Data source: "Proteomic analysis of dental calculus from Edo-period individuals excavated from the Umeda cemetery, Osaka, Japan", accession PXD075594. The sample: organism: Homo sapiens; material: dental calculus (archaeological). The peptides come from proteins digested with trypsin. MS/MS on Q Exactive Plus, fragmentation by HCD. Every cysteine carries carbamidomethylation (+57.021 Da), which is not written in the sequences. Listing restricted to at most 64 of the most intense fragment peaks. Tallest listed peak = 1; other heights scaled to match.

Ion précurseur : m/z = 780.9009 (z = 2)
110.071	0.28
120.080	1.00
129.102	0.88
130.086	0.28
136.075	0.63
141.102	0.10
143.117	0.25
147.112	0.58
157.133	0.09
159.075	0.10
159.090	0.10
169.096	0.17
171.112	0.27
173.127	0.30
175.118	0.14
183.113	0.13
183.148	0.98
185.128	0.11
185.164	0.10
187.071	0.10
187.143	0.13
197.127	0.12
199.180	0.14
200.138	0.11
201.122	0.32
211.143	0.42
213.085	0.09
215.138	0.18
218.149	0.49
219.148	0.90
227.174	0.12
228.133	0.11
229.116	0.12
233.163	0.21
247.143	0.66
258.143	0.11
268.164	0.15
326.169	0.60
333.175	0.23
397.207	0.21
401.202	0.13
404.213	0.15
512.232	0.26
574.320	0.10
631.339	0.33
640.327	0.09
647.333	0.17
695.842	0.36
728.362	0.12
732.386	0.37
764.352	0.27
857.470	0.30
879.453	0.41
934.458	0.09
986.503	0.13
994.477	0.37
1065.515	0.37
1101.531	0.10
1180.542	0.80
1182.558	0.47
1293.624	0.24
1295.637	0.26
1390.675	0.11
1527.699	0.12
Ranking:
1) VAPLDADFTGGLADAK: 0.99
Modified residues: none | Calculated monoisotopic mass: 1559.7831 Da | Matched intensity: 52% | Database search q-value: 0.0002 | Neutral mass: 1559.787 Da | Residues whose order the peaks leave open: V1-A2, G11-L12
Peak labels:
| m/z | ion |
|---|---|
| 120.080 | immonium F |
| 129.102 | y1-18 |
| 130.086 | y1-17 |
| 143.117 | a2 |
| 147.112 | y1 |
| 171.112 | b2 |
| 200.138 | y2-18 |
| 201.122 | y2-17 |
| 218.149 | y2 |
| 228.133 | int. GGL |
| 268.164 | b3 |
| 326.169 | int. PLD |
| 333.175 | y3 |
| 397.207 | int. APLD |
| 404.213 | y4 |
| 512.232 | int. PLDAD |
| 574.320 | y6 |
| 631.339 | y7 |
| 695.842 | y14^2 |
| 732.386 | y8 |
| 879.453 | y9 |
| 994.477 | y10 |
| 1065.515 | y11 |
| 1180.542 | y12 |
| 1293.624 | y13 |
| 1390.675 | y14 |